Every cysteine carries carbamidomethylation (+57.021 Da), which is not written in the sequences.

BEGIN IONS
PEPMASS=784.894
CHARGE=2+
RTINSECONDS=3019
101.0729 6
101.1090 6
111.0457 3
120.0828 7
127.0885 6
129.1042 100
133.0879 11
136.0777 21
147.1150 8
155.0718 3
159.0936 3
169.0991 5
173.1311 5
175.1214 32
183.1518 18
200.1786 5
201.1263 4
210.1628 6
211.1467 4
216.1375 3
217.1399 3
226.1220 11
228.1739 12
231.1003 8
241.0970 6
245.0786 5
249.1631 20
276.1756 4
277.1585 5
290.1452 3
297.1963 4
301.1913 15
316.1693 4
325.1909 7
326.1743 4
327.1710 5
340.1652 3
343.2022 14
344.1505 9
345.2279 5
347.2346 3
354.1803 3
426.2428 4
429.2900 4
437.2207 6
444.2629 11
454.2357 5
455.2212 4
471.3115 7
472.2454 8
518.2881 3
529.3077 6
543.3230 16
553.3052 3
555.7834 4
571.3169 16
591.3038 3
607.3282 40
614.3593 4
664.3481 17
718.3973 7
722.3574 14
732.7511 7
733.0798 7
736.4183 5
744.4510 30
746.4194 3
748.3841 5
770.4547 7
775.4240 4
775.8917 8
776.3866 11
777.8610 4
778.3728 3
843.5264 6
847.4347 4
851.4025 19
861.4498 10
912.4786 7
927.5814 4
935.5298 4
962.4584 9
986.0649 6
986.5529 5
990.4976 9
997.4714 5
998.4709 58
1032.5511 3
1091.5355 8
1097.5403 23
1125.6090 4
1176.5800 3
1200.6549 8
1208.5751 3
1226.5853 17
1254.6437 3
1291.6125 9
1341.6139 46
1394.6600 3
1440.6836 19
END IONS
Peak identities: a1 101.1090, imm. F 120.0828, y1 175.1214, a2 200.1786, b2-H2O 210.1628, b2-NH3 211.1467, b2 228.1739, int DE 245.0786, b3-H2O 325.1909, b3-NH3 326.1743, b3 343.2022, int VDE 344.1505, y3 437.2207, b4-H2O 454.2357, b4-NH3 455.2212, b4 472.2454, a5 543.3230, b5-H2O 553.3052, b5 571.3169, y5 607.3282, y6 722.3574, precursor-H2O++ 775.8917, precursor-NH3++ 776.3866, b7 847.4347, y7 851.4025, b8 962.4584, y8 998.4709, y9 1097.5403, y10-H2O 1208.5751, y10 1226.5853, y11 1341.6139, b12 1394.6600, y12 1440.6836
Proposed peptide: KVDEVFEDGLFDR
ID confidence: 0.99
Mods: none
Elemental formula: C70H105N17O24
Calculated monoisotopic mass: 1567.7518 Da
Explained intensity: 45%
Cleavages seen: 10 of 12
Residues the ladder does not order: G9-L10, F11-D12

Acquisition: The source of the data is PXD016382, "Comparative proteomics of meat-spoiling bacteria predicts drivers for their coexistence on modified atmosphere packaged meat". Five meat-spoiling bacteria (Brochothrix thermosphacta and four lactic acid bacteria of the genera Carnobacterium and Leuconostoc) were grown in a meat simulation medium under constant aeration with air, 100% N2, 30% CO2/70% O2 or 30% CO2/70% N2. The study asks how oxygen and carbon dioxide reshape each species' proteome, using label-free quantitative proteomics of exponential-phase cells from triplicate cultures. Recorded for this sample: material: bacterial cells; medium: meat simulation medium; time: exponential growth phase. Protease for the digest: trypsin. Instrument and fragmentation method: Q Exactive HF-X, HCD.